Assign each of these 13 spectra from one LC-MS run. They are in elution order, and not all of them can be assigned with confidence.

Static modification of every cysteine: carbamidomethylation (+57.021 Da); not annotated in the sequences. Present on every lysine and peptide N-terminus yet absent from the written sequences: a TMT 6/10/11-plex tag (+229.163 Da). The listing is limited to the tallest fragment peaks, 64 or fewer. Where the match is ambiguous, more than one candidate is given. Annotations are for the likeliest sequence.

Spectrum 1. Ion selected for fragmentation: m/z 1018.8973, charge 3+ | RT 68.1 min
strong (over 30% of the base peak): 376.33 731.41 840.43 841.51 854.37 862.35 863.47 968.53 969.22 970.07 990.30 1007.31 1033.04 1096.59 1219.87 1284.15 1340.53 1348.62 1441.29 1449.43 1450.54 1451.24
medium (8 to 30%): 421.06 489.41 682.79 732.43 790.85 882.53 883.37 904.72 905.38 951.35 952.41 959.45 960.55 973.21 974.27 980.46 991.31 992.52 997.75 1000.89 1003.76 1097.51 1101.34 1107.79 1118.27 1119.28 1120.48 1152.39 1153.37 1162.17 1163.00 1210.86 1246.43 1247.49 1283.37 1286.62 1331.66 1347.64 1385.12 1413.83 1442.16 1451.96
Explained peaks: y1 +K at 376.33, y2 +L at 489.41, y4 +NQ at 731.41, y5 +M at 862.35, y6 +Q at 990.30, y7 +Q at 1118.27, y8 +Q at 1246.43, y9 +T at 1347.64, y16(2+) at 951.35, y17(2+) +G at 980.46, y20(2+) +PTG at 1107.79, y21(2+) +K at 1286.62, b4 at 840.43, b4(2+) at 421.06, b15(2+) at 854.37, b16(2+) +T at 904.72, b17(2+) +Q at 968.53, b18(2+) +Q at 1033.04, b19(2+) +Q at 1096.59, b20(2+) +M at 1162.17, b22(2+) +NQ at 1283.37, b17-18(2+) at 959.45, y4 M+1 at 732.43, b4 M+1 at 841.51, y6 M+1 at 991.31
Peptide: GPVKPTGGPGGGGTQTQQQMNQLK selected as M+1 (low); else GPVKPTGGPGGGGTQTQQQMN(+0.98)QLK (low)
Protein's organism: Homo sapiens

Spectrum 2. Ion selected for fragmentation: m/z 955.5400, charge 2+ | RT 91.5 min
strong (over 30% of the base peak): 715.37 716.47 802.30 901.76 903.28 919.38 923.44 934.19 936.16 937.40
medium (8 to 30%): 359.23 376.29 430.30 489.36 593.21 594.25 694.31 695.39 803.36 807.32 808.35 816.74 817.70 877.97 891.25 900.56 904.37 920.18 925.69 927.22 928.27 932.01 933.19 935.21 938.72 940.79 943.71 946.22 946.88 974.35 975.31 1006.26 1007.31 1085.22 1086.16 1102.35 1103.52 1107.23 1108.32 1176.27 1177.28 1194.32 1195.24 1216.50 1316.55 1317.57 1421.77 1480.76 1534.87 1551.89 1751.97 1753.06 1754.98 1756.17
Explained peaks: y1 +K at 376.29, y2 +I at 489.36, y4 +PE at 715.37, y5 +S at 802.30, y6 +T at 903.28, y7 +A at 974.35, y8 +Q at 1102.35, y10 +TL at 1316.55, b1 +E at 359.23, b2 +A at 430.30, b3 +Y at 593.21, b4 +T at 694.31, b5 +L at 807.32, b7 +QA at 1006.26, b8 +T at 1107.23, b9 +S at 1194.32, b9-17 at 1177.28, b3 M+1 at 594.25, b4 M+1 at 695.39, y4 M+1 at 716.47, y5 M+1 at 803.36
Peptide: EAYTLQATSPEIK selected as M+1 (medium); else EAYTLQ(+0.98)ATSPEIK (very low)
The 1 Da shift has two readings: isotope or deamidation.
Protein's organism: Homo sapiens

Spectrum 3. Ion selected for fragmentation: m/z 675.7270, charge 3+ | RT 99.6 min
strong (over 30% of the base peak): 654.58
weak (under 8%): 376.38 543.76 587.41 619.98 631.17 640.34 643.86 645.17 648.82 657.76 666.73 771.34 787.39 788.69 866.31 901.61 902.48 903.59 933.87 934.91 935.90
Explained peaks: y5 at 787.39, b4-18 at 654.58
Peptide: SLIEVYM(+15.99)RPLSNK selected as M+1 (very low)

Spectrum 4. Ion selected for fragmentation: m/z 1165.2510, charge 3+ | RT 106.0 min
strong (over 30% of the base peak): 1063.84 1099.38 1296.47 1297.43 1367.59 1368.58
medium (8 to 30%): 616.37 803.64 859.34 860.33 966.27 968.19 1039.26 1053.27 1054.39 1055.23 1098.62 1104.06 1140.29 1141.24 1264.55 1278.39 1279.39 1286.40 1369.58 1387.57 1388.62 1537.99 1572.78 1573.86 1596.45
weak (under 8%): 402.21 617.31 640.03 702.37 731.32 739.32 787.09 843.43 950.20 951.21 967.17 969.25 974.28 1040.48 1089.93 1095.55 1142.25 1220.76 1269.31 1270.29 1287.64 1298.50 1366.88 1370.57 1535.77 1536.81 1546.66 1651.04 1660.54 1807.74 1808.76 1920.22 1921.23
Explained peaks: y5 at 616.37, y6 +D at 731.32, y7 +Q at 859.34, y8 +D at 974.28, y11 +QPS at 1286.40, y12 +T at 1387.57, y14 +GQ at 1572.78, y15(2+) +L at 843.43, y20(2+) at 1063.84, y21(2+) +A at 1099.38, y25(2+) at 1264.55, b5 at 702.37, b7 +TY at 966.27, b8 +S at 1053.27, b11 +GSV at 1296.47, b12 +A at 1367.59, b14 +PA at 1535.77, b20(2+) at 1054.39, b29(2+) at 1546.66, b30(2+) +V at 1596.45, b31(2+) +Q at 1660.54, b21-18(2+) at 1095.55, b29-18(2+) at 1537.99, y5 M+1 at 617.31, y7 M+1 at 860.33, b7 M+1 at 967.17, b11 M+1 at 1297.43, b12 M+1 at 1368.58, y12 M+1 at 1388.62, b14 M+1 at 1536.81, y14 M+1 at 1573.86
Peptide: ISNSATYSGSVAPAN(+0.98)SALGQTQPSDQDTLVQR (low); else ISNSATYSGSVAPANSALGQTQPSDQDTLVQR selected as M+1 (very low)
Protein's organism: Homo sapiens

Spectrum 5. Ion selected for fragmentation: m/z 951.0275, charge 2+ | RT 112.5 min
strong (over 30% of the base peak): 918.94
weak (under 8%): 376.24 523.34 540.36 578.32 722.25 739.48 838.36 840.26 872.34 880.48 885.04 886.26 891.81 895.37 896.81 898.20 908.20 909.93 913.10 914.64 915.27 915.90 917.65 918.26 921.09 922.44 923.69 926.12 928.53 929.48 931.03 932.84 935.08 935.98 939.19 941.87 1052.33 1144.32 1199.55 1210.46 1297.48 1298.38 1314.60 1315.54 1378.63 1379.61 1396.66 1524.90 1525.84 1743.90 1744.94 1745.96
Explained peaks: y2 +FK at 523.34, y4 +TD at 739.48, y5 +V at 838.36, y10 at 1297.48, p-18(2+) at 941.87, y10 M+1 at 1298.38
Peptide: M(+15.99)GAVSGTLTVTDFK (fairly high)
Modified residues: oxidation on M1
Theoretical neutral mass: 1900.0381 Da
Mass error: +1.2 ppm
Matched intensity: 9%
Protein's organism: Homo sapiens
Order not shown by the fragments: M1-V4, S5-T9, T11-D12, F13-K14

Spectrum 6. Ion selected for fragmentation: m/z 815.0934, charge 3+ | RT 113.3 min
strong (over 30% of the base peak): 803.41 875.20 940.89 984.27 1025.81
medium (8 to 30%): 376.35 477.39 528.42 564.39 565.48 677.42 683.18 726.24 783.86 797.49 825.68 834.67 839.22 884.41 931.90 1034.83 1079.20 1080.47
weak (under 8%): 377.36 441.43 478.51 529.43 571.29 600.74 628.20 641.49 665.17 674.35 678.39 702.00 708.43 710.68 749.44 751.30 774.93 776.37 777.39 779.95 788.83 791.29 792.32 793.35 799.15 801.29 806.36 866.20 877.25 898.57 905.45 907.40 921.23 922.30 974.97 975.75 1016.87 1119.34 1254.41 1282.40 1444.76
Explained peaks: y1 +K at 376.35, y2 +T at 477.39, y3 +S at 564.39, y4 +L at 677.42, y11(2+) at 683.18, b14(2+) at 783.86, b15(2+) +T at 834.67, b16(2+) +V at 884.41, b17(2+) +L at 940.89, b18(2+) +S at 984.27, b19(2+) +T at 1034.83, b14-18(2+) at 774.93, b16-18(2+) at 875.20, b18-18(2+) at 974.97, b19-18(2+) at 1025.81, y1 M+1 at 377.36, y2 M+1 at 478.51, y3 M+1 at 565.48, y4 M+1 at 678.39
Peptide: SADSTTEGTPADGFTVLSTK (fairly high)
Modified residues: only the fixed ones
Theoretical neutral mass: 2442.2532 Da
Mass error: +2.1 ppm
Matched intensity: 57%
Protein's organism: Homo sapiens
Order not shown by the fragments: S1-T9, P10-F14

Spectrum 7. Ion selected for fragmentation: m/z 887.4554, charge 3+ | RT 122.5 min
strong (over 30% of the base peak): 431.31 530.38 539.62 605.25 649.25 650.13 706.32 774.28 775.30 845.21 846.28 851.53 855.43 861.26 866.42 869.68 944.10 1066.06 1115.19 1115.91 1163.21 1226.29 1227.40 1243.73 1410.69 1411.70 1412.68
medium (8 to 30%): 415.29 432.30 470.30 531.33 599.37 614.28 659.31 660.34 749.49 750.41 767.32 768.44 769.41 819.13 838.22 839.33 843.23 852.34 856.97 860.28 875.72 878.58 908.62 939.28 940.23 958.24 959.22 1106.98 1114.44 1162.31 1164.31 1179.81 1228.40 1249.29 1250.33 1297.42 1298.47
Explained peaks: no ion series assigned
Peptide: no peptide assigned

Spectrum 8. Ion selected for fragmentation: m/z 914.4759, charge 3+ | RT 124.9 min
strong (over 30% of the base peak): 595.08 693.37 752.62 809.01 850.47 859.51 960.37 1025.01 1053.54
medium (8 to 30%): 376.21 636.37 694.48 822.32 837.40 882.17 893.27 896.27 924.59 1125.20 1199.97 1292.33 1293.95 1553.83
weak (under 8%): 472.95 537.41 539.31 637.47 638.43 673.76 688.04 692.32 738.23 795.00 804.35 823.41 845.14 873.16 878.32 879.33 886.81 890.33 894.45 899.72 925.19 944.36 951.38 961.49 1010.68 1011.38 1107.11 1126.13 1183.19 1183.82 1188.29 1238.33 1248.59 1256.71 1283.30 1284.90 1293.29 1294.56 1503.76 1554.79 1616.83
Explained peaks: y1 +K at 376.21, y2 +Y at 539.31, y3 +P at 636.37, y4 +G at 693.37, y5 +E at 822.32, y6 +A at 893.27, y12 at 1553.83, y14(2+) +EN(+0.98) at 899.72, y18(2+) at 1107.11, y20(2+) +SV at 1199.97, b7 at 944.36, b7(2+) at 472.95, b8(2+) +E at 537.41, b9(2+) +N(+0.98) at 595.08, b11(2+) +SV at 688.04, b12 +E at 1503.76, b12(2+) at 752.62, b13 +L at 1616.83, b13(2+) at 809.01, b14(2+) +T at 859.51, b15(2+) +M at 925.19, b16(2+) +A at 960.37, b17(2+) +E at 1025.01, b18(2+) +G at 1053.54, b20(2+) +PY at 1183.82, y5-18 at 804.35, b14-18(2+) at 850.47, y3 M+1 at 637.47, y4 M+1 at 694.48, y5 M+1 at 823.41, y6 M+1 at 894.45, y12 M+1 at 1554.79
Peptide: LSVSGRDEN(+0.98)SVELTMAEGPYK (high)
Modified residues: deamidation on N9
Theoretical neutral mass: 2740.3995 Da
Mass error: +2.3 ppm
Matched intensity: 77%
Protein's organism: Homo sapiens
Order not shown by the fragments: S2-V3, S4-D7, S10-V11

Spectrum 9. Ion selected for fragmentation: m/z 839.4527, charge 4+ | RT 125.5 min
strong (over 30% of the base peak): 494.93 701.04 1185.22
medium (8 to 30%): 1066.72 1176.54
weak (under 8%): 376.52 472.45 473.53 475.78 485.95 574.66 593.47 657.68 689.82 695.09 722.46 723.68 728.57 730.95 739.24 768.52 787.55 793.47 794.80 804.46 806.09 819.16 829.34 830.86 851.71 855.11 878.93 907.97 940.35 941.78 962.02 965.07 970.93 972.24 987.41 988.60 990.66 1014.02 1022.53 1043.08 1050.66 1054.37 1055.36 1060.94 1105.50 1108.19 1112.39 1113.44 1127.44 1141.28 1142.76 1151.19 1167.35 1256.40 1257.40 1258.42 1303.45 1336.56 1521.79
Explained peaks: y1 +K at 376.52, y2 +P at 473.53, y6(2+) at 494.93, y9(2+) +LKD at 787.55, y12(2+) +NLQ at 965.07, y14(2+) +GN at 1050.66, y14(3+) at 701.04, y16(2+) +SN at 1151.19, b4 at 722.46, b5 +A at 793.47
Peptide: SYLEAFNSNGNNLQLKDPTCR(+0.98)PK (low)

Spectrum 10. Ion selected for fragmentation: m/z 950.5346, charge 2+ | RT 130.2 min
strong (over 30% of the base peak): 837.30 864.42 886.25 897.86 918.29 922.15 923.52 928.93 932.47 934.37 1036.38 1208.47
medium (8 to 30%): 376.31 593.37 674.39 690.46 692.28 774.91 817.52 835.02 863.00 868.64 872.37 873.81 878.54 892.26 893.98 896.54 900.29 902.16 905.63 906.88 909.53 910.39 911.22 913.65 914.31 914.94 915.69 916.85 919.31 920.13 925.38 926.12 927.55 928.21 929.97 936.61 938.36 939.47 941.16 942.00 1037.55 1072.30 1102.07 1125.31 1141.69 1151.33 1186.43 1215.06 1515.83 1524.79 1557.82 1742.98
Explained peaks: y1 +K at 376.31, y7 at 922.15, y8 +N at 1036.38, y9 +N(+0.98) at 1151.33, y10 +G at 1208.47, y13 +SYV at 1557.82, b3 +LSY at 593.37, b4 +V at 692.28, b6 +GN(+0.98) at 864.42, b8 +NF at 1125.31, b13 at 1524.79, b4-18 at 674.39, y8 M+1 at 1037.55
Peptide: LSYVGN(+0.98)NFGTGALK (medium); else LSYVGNN(+0.98)FGTGALK (very low)
The doubt is over which residue is modified.
Protein's organism: Homo sapiens

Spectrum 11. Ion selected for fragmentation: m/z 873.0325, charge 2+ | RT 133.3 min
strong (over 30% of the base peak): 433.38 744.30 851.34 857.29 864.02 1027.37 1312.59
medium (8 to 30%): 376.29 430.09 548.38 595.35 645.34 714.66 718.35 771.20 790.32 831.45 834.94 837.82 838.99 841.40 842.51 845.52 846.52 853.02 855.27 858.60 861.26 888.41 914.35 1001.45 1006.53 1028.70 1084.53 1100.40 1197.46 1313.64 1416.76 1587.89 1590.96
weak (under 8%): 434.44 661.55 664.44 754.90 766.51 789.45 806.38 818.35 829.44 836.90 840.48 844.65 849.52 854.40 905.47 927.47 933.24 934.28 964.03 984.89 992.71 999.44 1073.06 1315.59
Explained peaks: y1 +K at 376.29, y2 +G at 433.38, y3 +N(+0.98) at 548.38, y5 +GI at 718.35, y6 +L at 831.45, y7 +G at 888.41, y8 +L at 1001.45, y9 +V at 1100.40, y11 +SQ at 1315.59, y12 +T at 1416.76, b2 +VT at 430.09, b4 +SQ at 645.34, b5 +V at 744.30, b6 +L at 857.29, b7 +G at 914.35, b8 +L at 1027.37, b9 +G at 1084.53, b10 +I at 1197.46, b11 +N(+0.98) at 1312.59, b6-17 at 840.48, a6 at 829.44, a8 at 999.44, p-18(2+) at 864.02, y2 M+1 at 434.44, b11 M+1 at 1313.64
Peptide: VTSQVLGLGIN(+0.98)GK (high)
Modified residues: deamidation on N11
Theoretical neutral mass: 1744.0500 Da
Mass error: +0.2 ppm
Matched intensity: 60%
Protein's organism: Homo sapiens
Order not shown by the fragments: S3-Q4

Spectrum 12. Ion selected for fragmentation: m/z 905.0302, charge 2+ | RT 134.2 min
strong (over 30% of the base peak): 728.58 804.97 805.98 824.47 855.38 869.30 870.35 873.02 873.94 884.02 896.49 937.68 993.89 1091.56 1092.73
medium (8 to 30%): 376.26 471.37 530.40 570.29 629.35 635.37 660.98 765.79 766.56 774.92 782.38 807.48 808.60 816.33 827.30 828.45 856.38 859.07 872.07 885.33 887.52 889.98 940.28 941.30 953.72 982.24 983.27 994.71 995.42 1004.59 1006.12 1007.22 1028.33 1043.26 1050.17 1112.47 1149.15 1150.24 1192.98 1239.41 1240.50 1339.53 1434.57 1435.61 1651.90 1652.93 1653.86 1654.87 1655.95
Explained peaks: y1 +K at 376.26, y4 +GTT at 635.37, y5 +F at 782.38, y6 +S at 869.30, b3 +AGL at 471.37, b4 +V at 570.29, b6 +QE at 827.30, p-18(2+) at 896.49
Peptide: AGLVQEISFGTTK (medium)

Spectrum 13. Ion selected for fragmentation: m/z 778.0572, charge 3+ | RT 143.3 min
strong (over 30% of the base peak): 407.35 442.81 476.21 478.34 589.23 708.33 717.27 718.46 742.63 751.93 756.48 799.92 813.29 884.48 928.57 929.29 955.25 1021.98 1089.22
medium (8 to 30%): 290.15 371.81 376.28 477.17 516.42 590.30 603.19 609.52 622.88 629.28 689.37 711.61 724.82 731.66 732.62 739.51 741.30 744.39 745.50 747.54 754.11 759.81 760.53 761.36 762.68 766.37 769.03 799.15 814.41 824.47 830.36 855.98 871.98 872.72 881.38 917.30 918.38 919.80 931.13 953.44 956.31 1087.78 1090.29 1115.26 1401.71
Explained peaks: y2 +DR at 290.15, y3 +W at 476.21, y4 +I at 589.23, y5 +Q at 717.27, y6 +I at 830.36, y7 +S at 917.30, y9 +N(+0.98)G at 1089.22, y10(2+) +Q at 609.52, y11(2+) +C at 689.37, y12(2+) +A at 724.82, y13(2+) +A at 760.53, b4 at 629.28, b6 +IA at 813.29, b6(2+) at 407.35, b7 +A at 884.48, b8 +A at 955.25, b8(2+) at 478.34, b12(2+) at 708.33, b13(2+) +S at 751.93, b15(2+) +IQ at 872.72, b16(2+) +I at 929.29, b17(2+) +W at 1021.98, y3 M+1 at 477.17, y4 M+1 at 590.30, y5 M+1 at 718.46, b6 M+1 at 814.41, y7 M+1 at 918.38, b8 M+1 at 956.31, y9 M+1 at 1090.29
Peptide: DGNLIAAACQN(+0.98)GSIQIWDR (high)
Modified residues: deamidation on N11
Theoretical neutral mass: 2331.1480 Da
Mass error: +0.7 ppm
Matched intensity: 59%
Protein's organism: Homo sapiens
Order not shown by the fragments: D1-L4, I5-A6, N11-G12, D18-R19

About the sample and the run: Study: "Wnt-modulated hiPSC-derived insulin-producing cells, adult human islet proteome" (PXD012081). The sample originates from Homo sapiens. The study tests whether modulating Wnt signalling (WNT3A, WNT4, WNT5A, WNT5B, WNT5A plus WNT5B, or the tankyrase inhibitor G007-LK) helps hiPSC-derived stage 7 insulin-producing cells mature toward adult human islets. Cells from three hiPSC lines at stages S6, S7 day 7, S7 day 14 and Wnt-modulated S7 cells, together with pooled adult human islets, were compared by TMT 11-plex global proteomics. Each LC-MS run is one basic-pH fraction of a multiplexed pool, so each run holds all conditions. Experimental condition: run type: fraction series; material: hiPSC-derived pancreatic endocrine cells and adult pancreatic islets (mixed in TMT pool); extract: basic pH reversed-phase peptide fraction. The protein sample was treated with trypsin for digestion. These are CID spectra acquired on Orbitrap Fusion. Fragment masses are of low resolution, good to about 0.5 m/z.